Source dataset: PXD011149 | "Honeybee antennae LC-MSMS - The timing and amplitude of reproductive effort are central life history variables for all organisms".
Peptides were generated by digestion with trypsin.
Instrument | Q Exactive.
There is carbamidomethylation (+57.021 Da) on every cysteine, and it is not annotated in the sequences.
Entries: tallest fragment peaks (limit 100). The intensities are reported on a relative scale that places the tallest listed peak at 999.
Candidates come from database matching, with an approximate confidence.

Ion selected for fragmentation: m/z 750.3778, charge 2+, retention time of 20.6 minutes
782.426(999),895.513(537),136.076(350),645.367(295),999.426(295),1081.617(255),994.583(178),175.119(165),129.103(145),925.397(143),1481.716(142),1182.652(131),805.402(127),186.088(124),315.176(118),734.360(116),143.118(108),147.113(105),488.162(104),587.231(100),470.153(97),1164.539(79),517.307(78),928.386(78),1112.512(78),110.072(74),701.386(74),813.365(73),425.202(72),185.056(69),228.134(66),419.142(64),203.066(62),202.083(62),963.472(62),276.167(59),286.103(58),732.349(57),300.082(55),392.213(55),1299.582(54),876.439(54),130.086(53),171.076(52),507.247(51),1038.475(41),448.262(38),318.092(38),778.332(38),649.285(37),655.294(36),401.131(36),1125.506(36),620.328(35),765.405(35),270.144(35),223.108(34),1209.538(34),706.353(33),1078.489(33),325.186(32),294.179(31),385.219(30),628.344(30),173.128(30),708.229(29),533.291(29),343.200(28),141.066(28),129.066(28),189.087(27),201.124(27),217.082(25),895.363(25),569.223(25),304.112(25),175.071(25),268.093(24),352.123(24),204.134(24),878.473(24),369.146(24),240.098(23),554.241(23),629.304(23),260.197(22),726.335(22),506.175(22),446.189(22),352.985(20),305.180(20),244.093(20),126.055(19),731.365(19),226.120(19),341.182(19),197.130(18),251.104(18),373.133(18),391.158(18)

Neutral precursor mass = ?
The m/z less the proton mass (1.00728), all multiplied by 2, is 1498.741 Da.

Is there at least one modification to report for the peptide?
No, there is none to report.

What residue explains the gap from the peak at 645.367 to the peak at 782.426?
Observed 137.059, residue mass 137.059, matched to histidine (H).

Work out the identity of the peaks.
175.12 is y1 +R, 276.17 is y2 +T, 517.31 is y4 +QL, 645.37 is y5 +Q, 782.43 is y6 +H, 895.51 is y7 +I, 448.26 is y7++, 994.58 is y8 +V, 1081.62 is y9 +S, 1182.65 is y10 +T, 203.07 is b2 +DS, 318.09 is b3 +D, 419.14 is b4 +T, 506.18 is b5 +S, 628.34 is y5-NH3, 765.41 is y6-NH3, 878.47 is y7-NH3, 185.06 is b2-H2O, 300.08 is b3-H2O, 401.13 is b4-H2O, 488.16 is b5-H2O, 587.23 is b6-H2O, 175.07 is a2, 171.08 is internal TS-H2O, 189.09 is internal TS, 217.08 is internal DT, 286.10 is internal SDT-H2O, 304.11 is internal SDT, 325.19 is internal QLT-H2O, 343.20 is internal QLT, 110.07 is Imm-H

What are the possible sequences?
DSDTSVIHQQLTR
Certainty: secure, 99%

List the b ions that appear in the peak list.
b2, b3, b4 and b5.

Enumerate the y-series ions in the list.
y1, y2, y4, y5, y6, y7, y8, y9 and y10.

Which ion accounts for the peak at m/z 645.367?
The peak at m/z 645.367 comes from y5, that is, the last 5 residues (QQLTR), charge 1+.

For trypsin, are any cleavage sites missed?
Missed sites: 0.